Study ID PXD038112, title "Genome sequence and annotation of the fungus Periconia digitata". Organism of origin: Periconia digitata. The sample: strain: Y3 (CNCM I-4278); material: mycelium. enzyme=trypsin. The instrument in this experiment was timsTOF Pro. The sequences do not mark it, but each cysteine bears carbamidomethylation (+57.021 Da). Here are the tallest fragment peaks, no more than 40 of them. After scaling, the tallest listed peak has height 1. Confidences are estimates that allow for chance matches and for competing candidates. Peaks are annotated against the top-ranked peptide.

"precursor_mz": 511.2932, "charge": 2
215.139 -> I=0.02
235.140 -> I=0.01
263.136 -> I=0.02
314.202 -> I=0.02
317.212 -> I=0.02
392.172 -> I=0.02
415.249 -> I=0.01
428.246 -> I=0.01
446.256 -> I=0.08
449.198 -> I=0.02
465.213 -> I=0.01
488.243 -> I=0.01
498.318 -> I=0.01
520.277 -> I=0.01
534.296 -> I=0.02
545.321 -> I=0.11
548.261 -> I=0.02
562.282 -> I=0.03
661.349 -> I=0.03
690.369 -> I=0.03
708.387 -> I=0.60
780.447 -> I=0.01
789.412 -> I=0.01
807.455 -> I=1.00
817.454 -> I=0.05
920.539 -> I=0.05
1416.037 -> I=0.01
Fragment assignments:
317.212 y3 +GLK
446.256 y4 +E
545.321 y5 +V
708.387 y6 +Y
807.455 y7 +V
920.539 y8 +L
215.139 b2 +TL
314.202 b3 +V
428.246 y4-H2O
690.369 y6-H2O
235.140 int. VY-CO
263.136 int. VY
449.198 int. YVEG
Possible peptides:
  TLVYVEGLK	99%
Formula: C48H80N10O14
Calculated mass: 1020.5855 Da
Error: -13.4 ppm
Matched intensity: 88%
Stretches of unproven order: G7-K9